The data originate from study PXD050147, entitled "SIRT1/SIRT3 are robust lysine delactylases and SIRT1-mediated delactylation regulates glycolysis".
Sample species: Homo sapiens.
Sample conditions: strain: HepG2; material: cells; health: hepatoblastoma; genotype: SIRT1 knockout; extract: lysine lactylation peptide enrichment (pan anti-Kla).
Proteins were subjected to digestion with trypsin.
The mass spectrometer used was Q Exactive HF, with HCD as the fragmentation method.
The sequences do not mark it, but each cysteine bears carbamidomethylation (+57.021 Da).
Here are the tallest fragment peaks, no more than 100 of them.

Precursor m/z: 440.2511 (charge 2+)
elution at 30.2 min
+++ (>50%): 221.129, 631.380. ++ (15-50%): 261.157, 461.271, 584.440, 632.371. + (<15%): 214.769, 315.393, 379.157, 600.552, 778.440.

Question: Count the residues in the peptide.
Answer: The peptide has 7 residues.

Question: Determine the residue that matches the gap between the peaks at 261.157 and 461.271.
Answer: Subtraction gives 200.114, which matches the residue mass of lysine (K) with lactylation (200.116).

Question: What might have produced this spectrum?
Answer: TFGLK[Lactyl]NK
Estimated confidence: 0.90
Could also be: -

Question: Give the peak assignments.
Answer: 221.129 -> a2; 261.157 -> y2; 461.271 -> y3; 631.380 -> y5; 778.440 -> y6

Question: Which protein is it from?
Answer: Zinc finger CCCH domain-containing protein 15 (ZC3H15, Q8WU90), residues 28 to 34.

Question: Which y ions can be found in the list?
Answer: y2, y3, y5 and y6.